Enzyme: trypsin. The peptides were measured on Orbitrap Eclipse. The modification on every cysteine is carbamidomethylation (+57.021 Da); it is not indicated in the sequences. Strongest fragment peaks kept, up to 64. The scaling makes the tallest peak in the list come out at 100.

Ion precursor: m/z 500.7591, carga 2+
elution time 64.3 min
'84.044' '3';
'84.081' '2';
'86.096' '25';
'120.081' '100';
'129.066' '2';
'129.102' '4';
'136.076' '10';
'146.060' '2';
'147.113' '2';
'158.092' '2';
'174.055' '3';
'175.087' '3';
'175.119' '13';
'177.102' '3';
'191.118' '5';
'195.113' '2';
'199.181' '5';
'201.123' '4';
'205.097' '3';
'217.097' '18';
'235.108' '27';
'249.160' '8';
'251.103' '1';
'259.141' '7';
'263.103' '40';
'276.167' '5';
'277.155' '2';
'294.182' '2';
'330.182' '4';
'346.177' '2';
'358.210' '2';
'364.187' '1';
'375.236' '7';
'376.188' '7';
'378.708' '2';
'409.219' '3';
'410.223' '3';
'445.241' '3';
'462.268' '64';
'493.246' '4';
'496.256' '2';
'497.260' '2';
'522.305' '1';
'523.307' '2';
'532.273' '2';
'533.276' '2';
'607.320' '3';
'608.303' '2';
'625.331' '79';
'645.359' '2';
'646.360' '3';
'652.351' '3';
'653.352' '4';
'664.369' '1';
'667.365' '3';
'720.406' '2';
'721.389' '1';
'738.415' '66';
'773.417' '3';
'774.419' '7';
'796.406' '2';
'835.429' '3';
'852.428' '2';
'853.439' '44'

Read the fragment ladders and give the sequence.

Since the precursor at m/z 500.7591 has charge 2+, its neutral mass is 999.504 Da.

In the y series, reading runs from the C-terminus and begins at water plus a proton (19.018):
y1 175.119: +156.101 = R
y2 276.167: +101.048 = T
y3 375.236: +99.069 = V
y4 462.268: +87.032 = S
y5 625.331: +163.063 = Y
y6 738.415: +113.084 = L/I
y7 853.439: +115.024 = D
Spacing between the final y ion and MH+: 147.07 = F

b ions: N-terminus first, starting mass one proton (1.007):
b2 263.103: +262.096 = a gap that could be D + F, or M + M
b3 376.188: +113.085 = L/I

Result: FDLYSVTR, 999.503 Da (calculated). Telling L from I takes more than these masses.

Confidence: 0.99
Assigned peaks: Imm-L/I (86.10) | Imm-F (120.08) | Imm-Y (136.08) | y1-NH3+ (158.09) | y1+ (175.12) | internal-VT (201.12) | a2+ (235.11) | internal-LY-CO (249.16) | internal-YS (251.10) | y2-NH3+ (259.14) | b2+ (263.10) | y2+ (276.17) | internal-LY (277.16) | internal-LYS-H2O (346.18) | y3-NH3+ (358.21) | internal-LYS (364.19) | y3+ (375.24) | b3+ (376.19) | y4-NH3+ (445.24) | y4+ (462.27) | y5-H2O+ (607.32) | y5-NH3+ (608.30) | y5+ (625.33) | y6-H2O+ (720.41) | y6-NH3+ (721.39) | y6+ (738.42) | y7-H2O+ (835.43) | y7+ (853.44)